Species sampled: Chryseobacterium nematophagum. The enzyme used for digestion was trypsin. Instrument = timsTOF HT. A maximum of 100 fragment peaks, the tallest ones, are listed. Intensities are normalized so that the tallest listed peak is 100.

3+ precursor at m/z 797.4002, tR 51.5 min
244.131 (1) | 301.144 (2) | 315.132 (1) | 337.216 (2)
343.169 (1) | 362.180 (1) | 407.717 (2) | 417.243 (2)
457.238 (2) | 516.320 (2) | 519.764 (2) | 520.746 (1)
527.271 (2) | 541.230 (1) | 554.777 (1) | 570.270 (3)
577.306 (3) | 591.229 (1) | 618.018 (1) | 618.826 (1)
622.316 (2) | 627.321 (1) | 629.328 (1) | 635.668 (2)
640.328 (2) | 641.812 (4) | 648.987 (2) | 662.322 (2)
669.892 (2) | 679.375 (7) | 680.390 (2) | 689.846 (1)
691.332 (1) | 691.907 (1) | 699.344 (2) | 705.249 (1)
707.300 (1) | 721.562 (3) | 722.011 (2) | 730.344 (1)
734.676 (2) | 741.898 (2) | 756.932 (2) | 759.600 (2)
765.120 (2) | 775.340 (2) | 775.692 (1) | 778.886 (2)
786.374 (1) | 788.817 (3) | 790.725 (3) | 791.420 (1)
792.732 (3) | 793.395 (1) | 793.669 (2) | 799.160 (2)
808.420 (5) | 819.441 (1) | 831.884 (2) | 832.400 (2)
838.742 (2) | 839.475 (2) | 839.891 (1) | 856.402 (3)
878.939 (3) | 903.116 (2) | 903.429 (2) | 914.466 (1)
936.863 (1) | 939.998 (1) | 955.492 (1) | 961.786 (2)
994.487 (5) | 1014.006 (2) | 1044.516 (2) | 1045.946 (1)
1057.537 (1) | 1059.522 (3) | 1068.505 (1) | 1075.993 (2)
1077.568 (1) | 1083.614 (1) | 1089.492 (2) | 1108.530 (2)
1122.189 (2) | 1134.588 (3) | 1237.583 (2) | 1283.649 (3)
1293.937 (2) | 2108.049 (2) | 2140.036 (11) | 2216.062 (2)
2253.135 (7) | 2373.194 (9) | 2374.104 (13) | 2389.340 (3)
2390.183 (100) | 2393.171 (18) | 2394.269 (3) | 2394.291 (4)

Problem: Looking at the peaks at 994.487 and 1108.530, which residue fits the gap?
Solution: A difference of 114.043 is observed; it matches asparagine (N), residue mass 114.043.

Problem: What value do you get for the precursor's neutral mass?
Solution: Result 2389.179 Da; calc: (m/z − 1.00728) × 3.

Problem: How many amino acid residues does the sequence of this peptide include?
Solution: 19 residues long.

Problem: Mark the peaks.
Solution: y3 at 417.24; y4 at 516.32; y5 at 679.38; y6 at 808.42; y7 at 994.49; y8 at 1108.53; y8++ at 554.78; y9 at 1237.58; y17 at 2140.04; y18 at 2253.14; b5 at 570.27; b10++ at 577.31; b11++ at 641.81; b14++ at 856.40; b18 at 2216.06; b12-H2O++ at 689.85; precursor at 2390.18

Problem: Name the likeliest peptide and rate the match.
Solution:
  HIGFDKEINVENWEYVLER [confident]